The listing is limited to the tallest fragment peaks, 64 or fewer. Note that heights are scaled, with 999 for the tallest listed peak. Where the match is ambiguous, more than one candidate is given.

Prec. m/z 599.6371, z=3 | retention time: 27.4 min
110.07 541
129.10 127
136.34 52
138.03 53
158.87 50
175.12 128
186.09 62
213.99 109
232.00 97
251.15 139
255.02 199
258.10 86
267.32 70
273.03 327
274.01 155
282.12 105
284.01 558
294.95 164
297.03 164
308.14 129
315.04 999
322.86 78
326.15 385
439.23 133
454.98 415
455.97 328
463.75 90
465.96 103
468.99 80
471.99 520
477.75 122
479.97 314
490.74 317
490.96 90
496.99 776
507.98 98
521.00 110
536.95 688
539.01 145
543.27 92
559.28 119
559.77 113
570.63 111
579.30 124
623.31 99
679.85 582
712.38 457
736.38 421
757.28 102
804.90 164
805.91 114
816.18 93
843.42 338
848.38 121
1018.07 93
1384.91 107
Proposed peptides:
1. STHLLQHHMIHTGER | 99%
Elemental formula: C76H121N27O22S
Monoisotopic mass: 1795.8900 Da
Matched intensity: 37%
Backbone bonds with an ion: 9 of 14
Residues whose order the peaks leave open: Q6-H7, I10-E14
Marked peaks:
110.07 541 Imm-H
129.10 127 n/a
136.34 52 n/a
138.03 53 n/a
158.87 50 n/a
175.12 128 y1
186.09 62 n/a
213.99 109 n/a
232.00 97 n/a
251.15 139 n/a
255.02 199 n/a
258.10 86 n/a
267.32 70 n/a
273.03 327 n/a
274.01 155 n/a
282.12 105 n/a
284.01 558 n/a
294.95 164 n/a
297.03 164 n/a
308.14 129 b3-H2O
315.04 999 n/a
322.86 78 n/a
326.15 385 b3
439.23 133 b4
454.98 415 n/a
455.97 328 n/a
463.75 90 n/a
465.96 103 n/a
468.99 80 n/a
471.99 520 n/a
477.75 122 b8 2+
479.97 314 n/a
490.74 317 y8 2+
490.96 90 n/a
496.99 776 n/a
507.98 98 n/a
521.00 110 n/a
536.95 688 y13 3+
539.01 145 n/a
543.27 92 b9 2+
559.28 119 n/a
559.77 113 n/a
570.63 111 y14 3+
579.30 124 n/a
623.31 99 y10 2+
679.85 582 y11 2+
712.38 457 y6
736.38 421 y12 2+
757.28 102 n/a
804.90 164 n/a
805.91 114 n/a
816.18 93 n/a
843.42 338 y7
848.38 121 n/a
1018.07 93 n/a
1384.91 107 n/a

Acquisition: Sample origin: Homo sapiens. For digestion, trypsin was used. The method of fragmentation was HCD.